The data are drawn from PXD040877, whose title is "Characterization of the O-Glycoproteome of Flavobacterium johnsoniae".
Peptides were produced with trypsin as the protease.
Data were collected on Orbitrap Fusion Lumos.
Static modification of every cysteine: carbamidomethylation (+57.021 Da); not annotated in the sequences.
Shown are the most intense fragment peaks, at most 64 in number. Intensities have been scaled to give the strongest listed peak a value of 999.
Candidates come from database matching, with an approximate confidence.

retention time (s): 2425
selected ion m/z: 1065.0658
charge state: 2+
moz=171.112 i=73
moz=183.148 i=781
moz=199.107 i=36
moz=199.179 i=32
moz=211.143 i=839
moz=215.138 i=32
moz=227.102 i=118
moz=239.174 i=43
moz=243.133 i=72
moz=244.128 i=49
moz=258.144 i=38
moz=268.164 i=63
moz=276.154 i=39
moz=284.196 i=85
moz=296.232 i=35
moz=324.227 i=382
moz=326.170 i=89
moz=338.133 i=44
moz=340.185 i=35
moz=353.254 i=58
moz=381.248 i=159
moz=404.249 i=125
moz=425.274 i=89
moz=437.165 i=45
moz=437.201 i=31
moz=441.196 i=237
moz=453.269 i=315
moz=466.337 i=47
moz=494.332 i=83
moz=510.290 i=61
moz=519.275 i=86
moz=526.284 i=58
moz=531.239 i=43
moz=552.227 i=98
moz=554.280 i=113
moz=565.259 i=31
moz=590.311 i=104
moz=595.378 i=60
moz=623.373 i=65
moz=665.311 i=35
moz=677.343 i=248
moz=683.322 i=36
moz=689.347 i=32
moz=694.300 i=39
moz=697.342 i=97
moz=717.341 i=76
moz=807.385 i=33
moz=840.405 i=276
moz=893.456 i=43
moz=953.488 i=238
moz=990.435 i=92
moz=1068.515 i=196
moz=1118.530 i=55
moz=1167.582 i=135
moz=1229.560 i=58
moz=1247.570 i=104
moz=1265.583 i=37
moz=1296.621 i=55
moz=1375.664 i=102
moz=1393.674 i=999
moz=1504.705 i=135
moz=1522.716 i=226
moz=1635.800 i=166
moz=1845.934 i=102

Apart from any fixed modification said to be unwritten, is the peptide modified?
No reportable modification.

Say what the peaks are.
b2 = 171.112, internal IP-CO = 183.148, internal EP-CO = 199.107, internal IP = 211.143, internal IE-CO = 215.138, internal EP = 227.102, internal IE = 243.133, internal DK = 244.128, y2-H2O = 258.144, y2 = 276.154, b3 = 284.196, internal LIP = 324.227, internal PEV = 326.170, internal IEP = 340.185, a4 = 353.254, b4 = 381.248, y3 = 404.249, internal YSAD = 437.165, internal PEVD = 441.196, internal PIIE = 453.269, a5 = 466.337, b5 = 494.332, y4 = 519.275, internal PEVDI = 554.280, y5 = 590.311, y6 = 677.343, y12 2+ = 697.342, internal PEVDIY = 717.341, y7 = 840.405, y8 = 953.488, y9 = 1068.515, y10 = 1167.582, y11 = 1296.621, y12-H2O = 1375.664, y12 = 1393.674, y13-H2O = 1504.705, y13 = 1522.716, y14 = 1635.800, y16 = 1845.934

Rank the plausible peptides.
{"GLIPIIEPEVDIYSADKEK": "99%"}

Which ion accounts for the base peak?
m/z 1393.674 corresponds to y12, i.e. the last 12 residues (PEVDIYSADKEK), charge 1+.